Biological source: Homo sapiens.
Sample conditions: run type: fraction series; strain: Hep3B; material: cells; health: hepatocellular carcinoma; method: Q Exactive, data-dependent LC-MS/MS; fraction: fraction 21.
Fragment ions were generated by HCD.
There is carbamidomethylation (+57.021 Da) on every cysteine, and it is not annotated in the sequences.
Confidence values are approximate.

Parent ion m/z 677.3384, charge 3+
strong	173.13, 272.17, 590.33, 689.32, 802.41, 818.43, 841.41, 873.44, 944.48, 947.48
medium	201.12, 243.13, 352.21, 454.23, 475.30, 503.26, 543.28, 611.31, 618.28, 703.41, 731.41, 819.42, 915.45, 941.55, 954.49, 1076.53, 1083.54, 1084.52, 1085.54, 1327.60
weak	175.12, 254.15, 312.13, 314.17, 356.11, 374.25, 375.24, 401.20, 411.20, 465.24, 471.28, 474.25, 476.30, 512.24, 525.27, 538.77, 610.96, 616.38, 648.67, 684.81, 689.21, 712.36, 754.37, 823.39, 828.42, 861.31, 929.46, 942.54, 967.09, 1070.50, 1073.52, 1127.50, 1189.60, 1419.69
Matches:
1) SLSSHVTELEEDLDTARK - secure
Modifications: none | Theoretical neutral mass: 2028.9964 Da | Matched intensity: 53% | Protein match: Liprin-alpha-1 (PPFIA1, Q13136) | Observed mass: 2028.993 Da | Stretches of unproven order: S1-L2, A16-K18
Labelled peaks:
* 173.13 = a2
* 201.12 = b2
* 243.13 = internal EL
* 312.13 = internal SSH
* 352.21 = y6(2+)
* 374.25 = y3
* 401.20 = y7-NH3(2+)
* 411.20 = internal SSHV
* 465.24 = y8-H2O(2+)
* 474.25 = y8(2+)
* 475.30 = y4
* 512.24 = b5
* 538.77 = y9(2+)
* 590.33 = y5
* 611.31 = b6
* 703.41 = y6
* 712.36 = b7
* 818.43 = y7
* 819.42 = y14-H2O(2+)
* 823.39 = b8-H2O
* 828.42 = y14(2+)
* 841.41 = b8
* 915.45 = y16(2+)
* 929.46 = y8-H2O
* 947.48 = y8
* 954.49 = b9
* 1076.53 = y9
* 1083.54 = b10
* 1189.60 = y10
* 1327.60 = b12
* 1419.69 = y12
Probably mixed in: VKKDDEEEDPLDQLISR/3 at m/z 677.01, with y1 175.12, y3 375.24, y5 616.38, y6 731.41, y8 941.55